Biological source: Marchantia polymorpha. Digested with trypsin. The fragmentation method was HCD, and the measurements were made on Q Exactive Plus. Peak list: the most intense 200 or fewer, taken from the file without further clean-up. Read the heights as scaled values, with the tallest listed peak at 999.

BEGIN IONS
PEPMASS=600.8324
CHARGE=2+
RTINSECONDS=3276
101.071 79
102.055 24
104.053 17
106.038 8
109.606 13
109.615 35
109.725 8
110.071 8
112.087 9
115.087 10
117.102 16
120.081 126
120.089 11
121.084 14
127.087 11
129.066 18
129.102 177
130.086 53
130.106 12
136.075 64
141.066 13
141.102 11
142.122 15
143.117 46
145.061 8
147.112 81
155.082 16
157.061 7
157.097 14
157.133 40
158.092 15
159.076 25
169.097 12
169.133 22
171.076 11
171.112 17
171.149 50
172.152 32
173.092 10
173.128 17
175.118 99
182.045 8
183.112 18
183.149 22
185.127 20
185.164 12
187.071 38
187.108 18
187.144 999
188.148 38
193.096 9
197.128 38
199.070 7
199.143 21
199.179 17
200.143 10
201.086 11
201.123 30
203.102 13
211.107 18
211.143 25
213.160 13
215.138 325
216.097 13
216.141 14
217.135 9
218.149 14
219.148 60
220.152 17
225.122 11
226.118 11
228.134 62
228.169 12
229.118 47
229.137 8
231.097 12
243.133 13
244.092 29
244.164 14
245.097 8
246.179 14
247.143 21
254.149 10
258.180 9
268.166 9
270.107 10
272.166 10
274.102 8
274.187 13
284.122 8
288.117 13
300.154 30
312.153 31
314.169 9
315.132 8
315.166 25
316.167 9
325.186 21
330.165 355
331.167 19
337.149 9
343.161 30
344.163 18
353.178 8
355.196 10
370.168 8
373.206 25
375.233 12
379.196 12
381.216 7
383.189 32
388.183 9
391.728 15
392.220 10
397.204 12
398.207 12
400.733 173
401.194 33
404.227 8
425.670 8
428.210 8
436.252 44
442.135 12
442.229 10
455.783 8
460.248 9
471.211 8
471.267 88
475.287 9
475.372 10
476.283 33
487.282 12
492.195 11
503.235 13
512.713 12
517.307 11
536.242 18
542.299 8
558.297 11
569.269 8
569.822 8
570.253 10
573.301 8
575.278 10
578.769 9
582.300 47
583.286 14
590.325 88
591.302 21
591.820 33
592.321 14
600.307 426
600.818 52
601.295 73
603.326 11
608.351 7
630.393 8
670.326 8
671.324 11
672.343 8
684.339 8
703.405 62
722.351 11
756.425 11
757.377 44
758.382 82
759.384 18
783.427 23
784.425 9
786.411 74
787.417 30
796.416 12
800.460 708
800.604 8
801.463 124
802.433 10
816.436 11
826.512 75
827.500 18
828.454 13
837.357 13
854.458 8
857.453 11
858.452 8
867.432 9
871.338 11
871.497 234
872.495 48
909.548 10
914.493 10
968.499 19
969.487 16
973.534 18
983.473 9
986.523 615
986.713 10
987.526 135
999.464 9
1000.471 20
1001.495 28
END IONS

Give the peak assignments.
175.118 (y1+); 274.187 (y2+); 375.233 (y3+); 476.283 (y4+); 590.325 (y5+); 703.405 (y6+); 800.460 (y7+); 400.733 (y7++); 871.497 (y8+); 436.252 (y8++); 986.523 (y9+); 215.138 (b2+); 330.165 (b3+); 158.092 (y1-NH3+); 573.301 (y5-NH3+); 783.427 (y7-NH3+); 391.728 (y7-H2O++); 392.220 (y7-NH3++); 197.128 (b2-H2O+); 312.153 (b3-H2O+); 383.189 (b4-H2O+); 187.144 (a2+); 591.820 (precursor-H2O++); 141.102 (internal AP-CO); 159.076 (internal DA-CO); 169.097 (internal AP); 173.128 (internal TV-CO); 183.112 (internal TV-H2O); 183.149 (internal PL-CO); 187.071 (internal DA); 201.123 (internal TV); 203.102 (internal TT); 211.143 (internal PL); 216.097 (internal NT); 228.134 (internal LN); 229.118 (internal LD); 284.122 (internal DAP); 300.154 (internal LDA); 325.186 (internal PLN); 397.204 (internal LDAP); 112.087 (Imm-R-NH3); 188.148 (a2+ iso1); 216.141 (b2+ iso1); 229.137 (internal LN iso1); 331.167 (b3+ iso1); 592.321 (precursor-H2O++ iso1); 784.425 (y7-NH3+ iso1); 801.463 (y7+ iso1); 872.495 (y8+ iso1); 987.526 (y9+ iso1)

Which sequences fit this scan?
TLDAPLNTTVR
Certainty: secure, 99%
Lower-ranked matches: n/a
Probably mixed in: AGDVVPELGADR, charge 2, m/z 599.81; its peaks: 129.066 (b2+); 244.092 (b3+); 343.161 (b4+); 442.229 (b5+); 757.377 (y7+)